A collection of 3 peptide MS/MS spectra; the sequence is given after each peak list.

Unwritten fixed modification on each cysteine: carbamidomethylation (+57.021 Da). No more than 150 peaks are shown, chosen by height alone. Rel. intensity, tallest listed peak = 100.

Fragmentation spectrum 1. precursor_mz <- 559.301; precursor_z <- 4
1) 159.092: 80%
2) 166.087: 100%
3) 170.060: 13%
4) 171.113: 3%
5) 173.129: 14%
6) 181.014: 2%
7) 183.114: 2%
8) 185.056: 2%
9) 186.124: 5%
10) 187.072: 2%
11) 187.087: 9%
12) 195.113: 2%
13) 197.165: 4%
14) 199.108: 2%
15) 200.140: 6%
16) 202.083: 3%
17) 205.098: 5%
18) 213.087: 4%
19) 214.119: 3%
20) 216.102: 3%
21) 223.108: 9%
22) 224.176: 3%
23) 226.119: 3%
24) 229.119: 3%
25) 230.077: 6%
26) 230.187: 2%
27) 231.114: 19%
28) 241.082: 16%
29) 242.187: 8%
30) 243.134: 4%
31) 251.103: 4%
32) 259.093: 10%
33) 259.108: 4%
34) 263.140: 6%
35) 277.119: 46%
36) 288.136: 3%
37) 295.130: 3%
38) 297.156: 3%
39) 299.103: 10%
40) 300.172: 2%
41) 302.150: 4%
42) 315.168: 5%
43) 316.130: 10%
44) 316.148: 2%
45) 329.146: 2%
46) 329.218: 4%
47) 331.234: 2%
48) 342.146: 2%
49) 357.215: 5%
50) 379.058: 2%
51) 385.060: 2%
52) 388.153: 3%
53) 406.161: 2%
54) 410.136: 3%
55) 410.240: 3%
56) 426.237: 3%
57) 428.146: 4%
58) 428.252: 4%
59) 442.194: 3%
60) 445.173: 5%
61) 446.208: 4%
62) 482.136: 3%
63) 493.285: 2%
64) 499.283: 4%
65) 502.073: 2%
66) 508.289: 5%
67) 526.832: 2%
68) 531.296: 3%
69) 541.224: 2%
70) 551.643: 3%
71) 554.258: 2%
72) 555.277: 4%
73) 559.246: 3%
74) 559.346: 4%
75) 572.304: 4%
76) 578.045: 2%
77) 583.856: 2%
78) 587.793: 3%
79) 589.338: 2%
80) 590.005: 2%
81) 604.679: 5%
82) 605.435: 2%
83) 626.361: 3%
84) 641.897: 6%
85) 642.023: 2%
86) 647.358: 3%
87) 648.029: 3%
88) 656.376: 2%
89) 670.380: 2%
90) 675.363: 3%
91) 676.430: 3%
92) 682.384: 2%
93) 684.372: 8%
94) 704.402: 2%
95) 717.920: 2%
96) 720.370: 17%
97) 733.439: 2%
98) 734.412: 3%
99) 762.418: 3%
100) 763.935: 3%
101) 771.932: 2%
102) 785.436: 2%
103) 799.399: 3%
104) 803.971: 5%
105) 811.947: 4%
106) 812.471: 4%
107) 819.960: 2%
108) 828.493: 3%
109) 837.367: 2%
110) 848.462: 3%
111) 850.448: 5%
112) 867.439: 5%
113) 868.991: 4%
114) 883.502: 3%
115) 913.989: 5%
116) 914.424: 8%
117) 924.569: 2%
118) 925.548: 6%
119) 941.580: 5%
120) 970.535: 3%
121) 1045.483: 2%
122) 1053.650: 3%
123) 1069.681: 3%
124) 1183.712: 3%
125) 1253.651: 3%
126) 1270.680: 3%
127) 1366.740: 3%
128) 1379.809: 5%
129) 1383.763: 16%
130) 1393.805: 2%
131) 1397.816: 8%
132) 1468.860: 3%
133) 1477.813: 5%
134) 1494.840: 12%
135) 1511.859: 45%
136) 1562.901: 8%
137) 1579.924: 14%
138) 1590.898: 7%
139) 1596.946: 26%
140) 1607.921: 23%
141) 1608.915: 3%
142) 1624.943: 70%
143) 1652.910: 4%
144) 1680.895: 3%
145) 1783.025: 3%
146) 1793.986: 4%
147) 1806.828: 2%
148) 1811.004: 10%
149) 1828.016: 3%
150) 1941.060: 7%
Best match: KLSNEKKLKNVDNIWEEF (secure)
Mods: none
Molecular formula: C101H160N26O31
Share of listed intensity explained: 57%
Backbone bonds with an ion: 14 of 17
Taxon: Caenorhabditis elegans
Peak annotations: 166.087 y1 | 159.092 imm(W) | 1624.943 b14 | 277.119 y2-H2O | 1511.859 b13 | 1596.946 a14 | 1607.921 b14-NH3 | 241.082 int EE-H2O | 1494.840 b13-NH3 | 259.093 int EE | 316.130 int WE | 1811.004 b15 | 242.187 b2 | 1397.816 b12 | 641.897 b11++ | 230.077 int DN | 1379.809 b12-H2O | 186.124 int NV-CO | 941.580 b8 | 803.971 b14-H2O++ | 315.168 int LSN | 445.173 int WEE | 555.277 b5-NH3 | 572.304 b5 | 1793.986 b15-NH3 | 329.218 b3 | 1608.915 b14-NH3 isotope | 828.493 b7 | 202.083 int SN | 214.119 int NV | 295.130 y2 | 647.358 b16+++ | 1069.681 b9 | 297.156 int LSN-H2O | 224.176 b2-H2O | 426.237 b4-NH3 | 288.136 int WE-CO | 970.535 b16++ | 1783.025 a15 | 1183.712 b10 | 682.384 b6-H2O | 300.172 int IW | 526.832 b9-NH3++ | 329.146 int NVD | 406.161 y3-H2O

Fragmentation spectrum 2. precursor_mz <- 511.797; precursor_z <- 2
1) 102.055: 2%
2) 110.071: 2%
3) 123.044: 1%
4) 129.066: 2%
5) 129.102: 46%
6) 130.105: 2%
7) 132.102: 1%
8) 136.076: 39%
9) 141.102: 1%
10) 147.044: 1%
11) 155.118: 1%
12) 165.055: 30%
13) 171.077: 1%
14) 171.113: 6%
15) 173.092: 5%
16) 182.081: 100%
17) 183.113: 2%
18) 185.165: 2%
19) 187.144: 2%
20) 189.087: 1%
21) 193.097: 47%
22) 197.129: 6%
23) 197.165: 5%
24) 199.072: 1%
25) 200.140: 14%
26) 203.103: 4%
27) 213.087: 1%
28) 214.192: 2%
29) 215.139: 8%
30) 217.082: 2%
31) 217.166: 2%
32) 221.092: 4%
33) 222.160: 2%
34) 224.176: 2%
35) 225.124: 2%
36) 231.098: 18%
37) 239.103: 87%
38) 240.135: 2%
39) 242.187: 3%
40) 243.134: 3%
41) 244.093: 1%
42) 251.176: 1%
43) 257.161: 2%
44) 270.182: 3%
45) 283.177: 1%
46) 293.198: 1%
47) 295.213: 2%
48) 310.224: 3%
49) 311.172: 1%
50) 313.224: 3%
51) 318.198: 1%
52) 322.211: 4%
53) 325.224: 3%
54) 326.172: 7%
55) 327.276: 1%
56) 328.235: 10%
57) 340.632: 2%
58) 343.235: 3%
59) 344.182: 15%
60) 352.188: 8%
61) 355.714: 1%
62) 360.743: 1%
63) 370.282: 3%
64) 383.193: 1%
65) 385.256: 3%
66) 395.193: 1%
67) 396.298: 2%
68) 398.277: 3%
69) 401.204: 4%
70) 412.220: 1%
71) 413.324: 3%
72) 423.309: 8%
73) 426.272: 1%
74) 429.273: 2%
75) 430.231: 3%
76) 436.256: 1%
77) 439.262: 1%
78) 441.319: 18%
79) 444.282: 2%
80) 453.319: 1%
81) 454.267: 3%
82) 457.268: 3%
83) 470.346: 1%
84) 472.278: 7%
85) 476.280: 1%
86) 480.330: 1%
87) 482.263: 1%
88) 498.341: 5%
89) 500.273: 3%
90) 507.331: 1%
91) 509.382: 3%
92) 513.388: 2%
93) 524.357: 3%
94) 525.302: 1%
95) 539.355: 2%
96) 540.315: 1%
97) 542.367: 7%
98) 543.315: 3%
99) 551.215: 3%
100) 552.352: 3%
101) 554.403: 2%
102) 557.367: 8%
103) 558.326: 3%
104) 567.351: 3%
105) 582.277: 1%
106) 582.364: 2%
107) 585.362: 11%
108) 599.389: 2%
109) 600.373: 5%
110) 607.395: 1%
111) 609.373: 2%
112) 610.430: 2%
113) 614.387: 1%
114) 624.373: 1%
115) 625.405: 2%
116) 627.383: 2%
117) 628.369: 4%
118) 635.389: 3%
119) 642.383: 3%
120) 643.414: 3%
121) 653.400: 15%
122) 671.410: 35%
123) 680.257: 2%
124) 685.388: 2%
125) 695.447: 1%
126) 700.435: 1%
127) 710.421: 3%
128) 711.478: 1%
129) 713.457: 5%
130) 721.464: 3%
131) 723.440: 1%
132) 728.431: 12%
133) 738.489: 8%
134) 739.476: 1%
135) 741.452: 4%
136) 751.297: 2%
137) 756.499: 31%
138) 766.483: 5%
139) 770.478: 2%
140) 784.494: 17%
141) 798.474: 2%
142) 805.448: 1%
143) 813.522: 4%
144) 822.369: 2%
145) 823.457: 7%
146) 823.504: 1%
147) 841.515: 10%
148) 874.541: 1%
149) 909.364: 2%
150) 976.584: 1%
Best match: AKKITEIGY (secure)
Mods: none
Molecular formula: C47H79N11O14
Share of listed intensity explained: 60%
Backbone bonds with an ion: 8 of 8
Taxon: Caenorhabditis elegans
Peak annotations: 182.081 y1 | 239.103 y2 | 136.076 imm(Y) | 671.410 b6 | 756.499 a7 | 231.098 int TE | 441.319 b4 | 784.494 b7 | 653.400 b6-H2O | 344.182 int ITE | 200.140 b2 | 841.515 b8 | 328.235 b3 | 215.139 int IT | 352.188 y3 | 423.309 b4-H2O | 823.457 y7 | 326.172 int ITE-H2O | 472.278 int KITE | 542.367 b5 | 197.129 int IT-H2O | 171.113 int IG | 766.483 b7-H2O | 221.092 y2-H2O | 401.204 int TEIG | 203.103 int TE-CO | 813.522 a8 | 310.224 b3-H2O | 524.357 b5-H2O | 243.134 int EI | 643.414 a6 | 370.282 int KKI | 457.268 int ITEI | 343.235 int KIT | 242.187 int KI | 413.324 a4 | 325.224 int KIT-H2O | 183.113 b2-NH3 | 225.124 int EI-H2O | 187.144 int IT-CO | 214.192 int KI-CO | 102.055 imm(E) | 213.087 int TE-H2O | 476.280 y8++ | 823.504 b8-H2O | 582.277 y5 | 805.448 y7-H2O

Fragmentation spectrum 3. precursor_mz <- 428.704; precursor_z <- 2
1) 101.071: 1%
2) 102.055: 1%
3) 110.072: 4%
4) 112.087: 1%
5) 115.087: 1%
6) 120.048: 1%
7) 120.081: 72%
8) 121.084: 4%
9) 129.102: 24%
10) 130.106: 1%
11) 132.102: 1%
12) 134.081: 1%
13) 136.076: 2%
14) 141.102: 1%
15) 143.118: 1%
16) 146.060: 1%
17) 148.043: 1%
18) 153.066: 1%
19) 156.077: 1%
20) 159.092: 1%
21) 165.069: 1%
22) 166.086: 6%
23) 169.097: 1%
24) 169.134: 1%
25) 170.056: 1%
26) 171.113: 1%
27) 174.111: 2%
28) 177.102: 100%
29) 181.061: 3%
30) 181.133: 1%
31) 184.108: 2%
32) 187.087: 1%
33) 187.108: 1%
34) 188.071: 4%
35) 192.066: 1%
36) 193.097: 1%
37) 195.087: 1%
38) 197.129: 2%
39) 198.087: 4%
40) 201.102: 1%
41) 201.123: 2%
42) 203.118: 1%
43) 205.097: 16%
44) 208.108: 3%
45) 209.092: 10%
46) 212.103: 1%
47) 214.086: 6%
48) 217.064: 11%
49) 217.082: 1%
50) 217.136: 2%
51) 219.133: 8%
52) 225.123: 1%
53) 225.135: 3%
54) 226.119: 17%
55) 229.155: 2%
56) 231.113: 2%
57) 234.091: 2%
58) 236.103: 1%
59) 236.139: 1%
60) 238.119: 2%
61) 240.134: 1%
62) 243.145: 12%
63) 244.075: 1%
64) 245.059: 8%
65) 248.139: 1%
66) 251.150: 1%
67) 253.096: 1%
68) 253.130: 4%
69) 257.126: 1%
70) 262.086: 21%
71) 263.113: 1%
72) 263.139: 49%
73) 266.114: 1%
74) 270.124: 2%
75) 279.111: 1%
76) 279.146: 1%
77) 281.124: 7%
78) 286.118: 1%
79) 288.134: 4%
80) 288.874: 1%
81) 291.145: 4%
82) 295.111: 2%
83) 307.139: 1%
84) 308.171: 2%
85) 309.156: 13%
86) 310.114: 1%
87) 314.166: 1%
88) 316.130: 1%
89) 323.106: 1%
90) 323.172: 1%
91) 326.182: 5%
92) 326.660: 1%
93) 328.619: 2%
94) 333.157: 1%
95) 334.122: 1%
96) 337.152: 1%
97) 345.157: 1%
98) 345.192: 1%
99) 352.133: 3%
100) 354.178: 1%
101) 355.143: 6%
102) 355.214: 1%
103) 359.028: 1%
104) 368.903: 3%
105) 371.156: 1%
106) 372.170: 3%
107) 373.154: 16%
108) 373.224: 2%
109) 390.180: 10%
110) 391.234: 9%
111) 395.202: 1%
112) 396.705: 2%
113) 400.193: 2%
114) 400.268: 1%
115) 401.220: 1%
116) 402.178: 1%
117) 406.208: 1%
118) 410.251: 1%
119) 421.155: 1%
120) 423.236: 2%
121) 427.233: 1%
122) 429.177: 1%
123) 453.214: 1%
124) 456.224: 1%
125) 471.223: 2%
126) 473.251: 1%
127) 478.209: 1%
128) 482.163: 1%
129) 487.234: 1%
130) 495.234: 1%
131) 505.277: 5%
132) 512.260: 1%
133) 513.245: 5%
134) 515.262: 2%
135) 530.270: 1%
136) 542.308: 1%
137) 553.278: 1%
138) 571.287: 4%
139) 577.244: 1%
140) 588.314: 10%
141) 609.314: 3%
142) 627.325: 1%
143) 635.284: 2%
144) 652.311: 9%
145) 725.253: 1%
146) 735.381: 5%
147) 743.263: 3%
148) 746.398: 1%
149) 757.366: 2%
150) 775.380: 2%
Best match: GFM(ox)NKPF (secure)
Mods: oxidation on M3
Molecular formula: C40H57N9O10S
Share of listed intensity explained: 56%
Backbone bonds with an ion: 6 of 6
Taxon: Caenorhabditis elegans
Peak annotations: 177.102 a2 | 120.081 imm(F) | 263.139 y2 | 262.086 int M(ox)N | 205.097 b2 | 243.145 int NK | 588.314 y5-CH4SO | 390.180 int M(ox)NK | 652.311 y5 | 391.234 y3 | 166.086 y1 | 505.277 y4 | 735.381 y6-CH4SO | 121.084 imm(F) isotope | 288.134 b3-CH4SO | 352.133 b3 | 373.224 y3-H2O | 295.111 int FM(ox) | 635.284 y5-NH3 | 400.193 y6++ | 396.705 p-CH4SO++ | 234.091 int M(ox)N-CO | 487.234 int M(ox)NKP | 577.244 b5-NH3 | 334.122 b3-H2O | 326.660 y5++ | 530.270 b5-CH4SO | 402.178 b4-CH4SO | 627.325 b6-CH4SO | 187.087 b2-H2O

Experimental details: The sample was taken from Caenorhabditis elegans. enzyme=chymotrypsin.